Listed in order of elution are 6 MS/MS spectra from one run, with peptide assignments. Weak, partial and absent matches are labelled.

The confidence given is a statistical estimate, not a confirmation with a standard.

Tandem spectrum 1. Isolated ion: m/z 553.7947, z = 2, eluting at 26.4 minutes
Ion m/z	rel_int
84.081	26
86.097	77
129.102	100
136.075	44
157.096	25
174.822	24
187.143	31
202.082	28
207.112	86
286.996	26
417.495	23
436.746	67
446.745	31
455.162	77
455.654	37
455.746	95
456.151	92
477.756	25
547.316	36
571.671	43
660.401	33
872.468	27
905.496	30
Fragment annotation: [(547.316, "y5"), (660.401, "y6 +L"), (905.496, "y9 +SSA"), (202.082, "b2 +SN"), (86.097, "imm. L/I")]
Likeliest peptide: SNSSALASTLR (0.65)
Neutral mass: 1105.575 Da

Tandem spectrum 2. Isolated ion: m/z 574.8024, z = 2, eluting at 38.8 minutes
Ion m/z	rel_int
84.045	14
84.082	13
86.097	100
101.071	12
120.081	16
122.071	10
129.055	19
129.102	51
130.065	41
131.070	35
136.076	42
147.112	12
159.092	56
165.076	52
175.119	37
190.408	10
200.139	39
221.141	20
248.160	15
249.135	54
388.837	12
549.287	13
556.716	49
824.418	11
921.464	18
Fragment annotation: -
Likeliest peptide: unknown
Neutral mass: 1147.590 Da

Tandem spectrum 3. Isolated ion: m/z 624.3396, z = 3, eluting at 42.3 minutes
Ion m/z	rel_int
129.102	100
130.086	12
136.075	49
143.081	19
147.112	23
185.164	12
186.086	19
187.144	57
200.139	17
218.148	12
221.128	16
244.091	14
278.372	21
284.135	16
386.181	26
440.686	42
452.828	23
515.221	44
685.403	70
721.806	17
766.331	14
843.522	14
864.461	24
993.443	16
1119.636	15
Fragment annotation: -
Likeliest peptide: no peptide assigned
Neutral mass: 1869.997 Da

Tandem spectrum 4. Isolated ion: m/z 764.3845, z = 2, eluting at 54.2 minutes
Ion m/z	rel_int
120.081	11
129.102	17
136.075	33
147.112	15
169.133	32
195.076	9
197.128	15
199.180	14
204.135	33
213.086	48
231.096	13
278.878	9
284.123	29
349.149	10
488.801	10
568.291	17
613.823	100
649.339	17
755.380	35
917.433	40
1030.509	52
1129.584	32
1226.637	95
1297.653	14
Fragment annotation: -
Likeliest peptide: no peptide assigned
Neutral mass: 1526.754 Da

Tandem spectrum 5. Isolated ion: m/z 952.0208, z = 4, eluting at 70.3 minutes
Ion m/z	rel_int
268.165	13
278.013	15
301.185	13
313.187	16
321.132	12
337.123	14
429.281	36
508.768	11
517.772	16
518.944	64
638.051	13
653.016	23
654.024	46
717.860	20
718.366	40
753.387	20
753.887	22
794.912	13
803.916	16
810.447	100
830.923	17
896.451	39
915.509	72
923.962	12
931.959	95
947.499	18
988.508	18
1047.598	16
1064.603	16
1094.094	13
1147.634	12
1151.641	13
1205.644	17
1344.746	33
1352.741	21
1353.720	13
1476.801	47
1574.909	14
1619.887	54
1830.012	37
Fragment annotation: -
Likeliest peptide: unidentified
Neutral mass: 3804.054 Da

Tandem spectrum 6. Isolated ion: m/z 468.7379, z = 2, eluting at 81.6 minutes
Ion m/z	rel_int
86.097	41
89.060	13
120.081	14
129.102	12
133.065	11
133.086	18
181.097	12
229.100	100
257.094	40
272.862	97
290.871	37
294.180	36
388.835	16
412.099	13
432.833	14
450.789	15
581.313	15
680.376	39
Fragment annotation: -
Likeliest peptide: unidentified
Neutral mass: 935.461 Da

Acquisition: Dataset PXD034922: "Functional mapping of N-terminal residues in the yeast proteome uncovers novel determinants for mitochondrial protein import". organism=Saccharomyces cerevisiae. Experimental condition: strain: BY4741; material: cells; genotype: NAT3-protein A tagged; treatment: bait Nat3p (NatB); extract: IgG affinity purification of translating ribosomes (sel-TRAP). Digested with trypsin. Setup: Q Exactive, HCD.